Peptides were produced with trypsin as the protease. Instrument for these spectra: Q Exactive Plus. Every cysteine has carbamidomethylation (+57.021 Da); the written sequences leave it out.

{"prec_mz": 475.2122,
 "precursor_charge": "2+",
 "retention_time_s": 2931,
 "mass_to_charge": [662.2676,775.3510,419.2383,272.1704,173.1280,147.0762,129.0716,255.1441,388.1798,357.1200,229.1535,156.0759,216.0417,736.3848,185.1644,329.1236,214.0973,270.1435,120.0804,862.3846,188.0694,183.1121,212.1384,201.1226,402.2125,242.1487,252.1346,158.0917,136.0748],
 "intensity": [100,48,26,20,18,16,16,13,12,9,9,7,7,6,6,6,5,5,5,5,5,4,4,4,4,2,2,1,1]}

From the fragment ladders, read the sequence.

The 2+ precursor ion, m/z 475.2122, has neutral mass 948.410 Da.

In the y series, reading runs from the C-terminus and begins at water plus a proton (19.018):
y2 272.1704: +253.1526 = maybe P + R; order not shown
y3 419.2383: +147.0679 = F
y4 662.2676: +243.0293 = Y(+79.97)
y5 775.3510: +113.0834 = L/I
y6 862.3846: +87.0336 = S
What remains between the final y ion and the whole peptide (MH+)? 87.03 = S

Result: SSLY[Phospho]F[253.1526 Da], incomplete where a mass is shown. L stands for leucine or isoleucine, which have the same mass.

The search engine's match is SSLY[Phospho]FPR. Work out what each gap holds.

PR accounts for the 253.1526 gap (calc. 253.154).
Whole peptide: calculated 948.411 Da, measured 948.410.

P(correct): 0.99
Peak assignments: {"y2": 272.1704, "y3": 419.2383, "y4": 662.2676, "y5": 775.3510, "y5(2+)": 388.1798, "y6": 862.3846, "y1-17": 158.0917, "y2-17": 255.1441, "y3-17": 402.2125, "b3-18": 270.1435, "a2": 147.0762, "int SL-28": 173.1280, "int SL-18": 183.1121, "int SL": 201.1226, "int LY[Phospho]-28": 329.1236, "int LY[Phospho]": 357.1200, "imm F": 120.0804, "imm Y": 136.0748, "imm Y(ph)": 216.0417}